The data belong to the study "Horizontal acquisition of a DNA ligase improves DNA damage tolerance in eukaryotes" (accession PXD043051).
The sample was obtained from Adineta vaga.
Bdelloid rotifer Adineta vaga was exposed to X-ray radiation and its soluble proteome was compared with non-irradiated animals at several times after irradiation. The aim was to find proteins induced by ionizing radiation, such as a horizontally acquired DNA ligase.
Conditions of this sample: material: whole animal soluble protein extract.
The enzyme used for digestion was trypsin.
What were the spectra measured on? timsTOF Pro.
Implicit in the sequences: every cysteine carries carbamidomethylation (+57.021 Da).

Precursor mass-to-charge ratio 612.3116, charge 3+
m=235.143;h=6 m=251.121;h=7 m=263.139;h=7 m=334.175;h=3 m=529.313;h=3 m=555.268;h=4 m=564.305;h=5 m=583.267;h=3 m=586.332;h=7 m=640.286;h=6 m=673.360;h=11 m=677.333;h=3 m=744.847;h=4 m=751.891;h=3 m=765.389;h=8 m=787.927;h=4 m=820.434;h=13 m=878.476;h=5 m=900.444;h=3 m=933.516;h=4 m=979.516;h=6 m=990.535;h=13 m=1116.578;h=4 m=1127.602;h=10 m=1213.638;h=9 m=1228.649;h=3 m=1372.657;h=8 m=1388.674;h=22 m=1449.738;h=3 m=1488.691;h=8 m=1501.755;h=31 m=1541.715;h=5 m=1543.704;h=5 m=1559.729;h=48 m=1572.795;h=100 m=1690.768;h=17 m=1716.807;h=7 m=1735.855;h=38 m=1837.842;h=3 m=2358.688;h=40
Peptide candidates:
1. VYAICTHGIFSGPAVSR (near certain, 99%)
Mods: only the fixed ones
Mass error: -3.6 ppm
Intensity explained: 56%
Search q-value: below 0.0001
Observed mass: 1833.913 Da
Order taken from the database: P13-R17
Assignments:
529.313: y5
586.332: y6
673.360: y7
820.434: y8
933.516: y9
990.535: y10
1127.602: y11
564.305: y11^2+
1228.649: y12
1388.674: y13
1501.755: y14
1572.795: y15
1735.855: y16
263.139: b2
334.175: b3
235.143: a2